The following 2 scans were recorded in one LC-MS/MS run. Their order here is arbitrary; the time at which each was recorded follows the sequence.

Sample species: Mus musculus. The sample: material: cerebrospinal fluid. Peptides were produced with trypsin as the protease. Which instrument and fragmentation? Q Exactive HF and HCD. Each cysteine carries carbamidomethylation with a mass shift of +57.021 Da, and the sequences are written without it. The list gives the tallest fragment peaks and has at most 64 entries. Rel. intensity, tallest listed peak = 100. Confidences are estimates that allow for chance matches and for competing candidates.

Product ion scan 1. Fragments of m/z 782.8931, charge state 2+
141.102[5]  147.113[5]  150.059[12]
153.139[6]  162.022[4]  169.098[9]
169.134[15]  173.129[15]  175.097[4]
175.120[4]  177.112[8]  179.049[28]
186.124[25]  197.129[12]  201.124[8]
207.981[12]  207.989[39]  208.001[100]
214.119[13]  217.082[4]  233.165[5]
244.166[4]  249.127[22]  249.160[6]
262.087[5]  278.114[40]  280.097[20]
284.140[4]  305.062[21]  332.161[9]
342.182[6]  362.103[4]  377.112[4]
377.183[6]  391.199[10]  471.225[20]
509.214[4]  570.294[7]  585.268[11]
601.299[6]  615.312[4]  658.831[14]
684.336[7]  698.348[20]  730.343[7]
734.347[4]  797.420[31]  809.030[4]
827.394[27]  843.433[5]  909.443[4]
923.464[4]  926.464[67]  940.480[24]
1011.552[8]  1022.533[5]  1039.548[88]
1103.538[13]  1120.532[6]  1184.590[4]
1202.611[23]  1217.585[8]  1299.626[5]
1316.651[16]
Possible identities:
1) VPPFENIELYNVM, 0.99
Fragment annotation:
* 150.059 = y1
* 249.127 = y2
* 197.129 = b2
* 570.294 = b5
* 684.336 = b6
* 797.420 = b7
* 926.464 = b8
* 1039.548 = b9
* 1202.611 = b10
* 1316.651 = b11
* 909.443 = b8-NH3
* 1299.626 = b11-NH3
* 169.134 = a2
* 1011.552 = a9
* 342.182 = internal PPF
* 377.183 = internal YNV
* 391.199 = internal LYN
* 471.225 = internal PPFE
* 585.268 = internal PPFEN
* 601.299 = internal PFENI
* 698.348 = internal PPFENI
* 730.343 = internal PFENIE
RT: 112.2 min

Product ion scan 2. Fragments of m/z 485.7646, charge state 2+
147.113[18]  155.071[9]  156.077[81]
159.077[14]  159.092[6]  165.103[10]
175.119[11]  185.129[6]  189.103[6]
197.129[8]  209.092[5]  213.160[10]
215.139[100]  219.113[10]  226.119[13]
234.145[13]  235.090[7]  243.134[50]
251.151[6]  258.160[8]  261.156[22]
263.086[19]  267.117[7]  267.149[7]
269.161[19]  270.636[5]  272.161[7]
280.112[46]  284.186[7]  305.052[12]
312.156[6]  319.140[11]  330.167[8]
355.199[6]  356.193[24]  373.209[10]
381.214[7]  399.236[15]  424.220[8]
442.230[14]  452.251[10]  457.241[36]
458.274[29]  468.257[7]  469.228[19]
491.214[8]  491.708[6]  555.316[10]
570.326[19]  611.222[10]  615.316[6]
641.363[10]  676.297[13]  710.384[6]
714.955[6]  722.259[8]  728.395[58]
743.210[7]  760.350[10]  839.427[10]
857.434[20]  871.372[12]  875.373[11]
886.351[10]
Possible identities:
1) IESALTSLH, 0.99
Fragment annotation:
* 156.077 = y1
* 269.161 = y2
* 356.193 = y3
* 457.241 = y4
* 570.326 = y5
* 641.363 = y6
* 728.395 = y7
* 857.434 = y8
* 243.134 = b2
* 330.167 = b3
* 251.151 = y2-H2O
* 710.384 = y7-H2O
* 839.427 = y8-H2O
* 312.156 = b3-H2O
* 215.139 = a2
* 159.077 = internal SA
* 185.129 = internal AL
* 272.161 = internal SAL
* 373.209 = internal SALT
RT: 51.8 min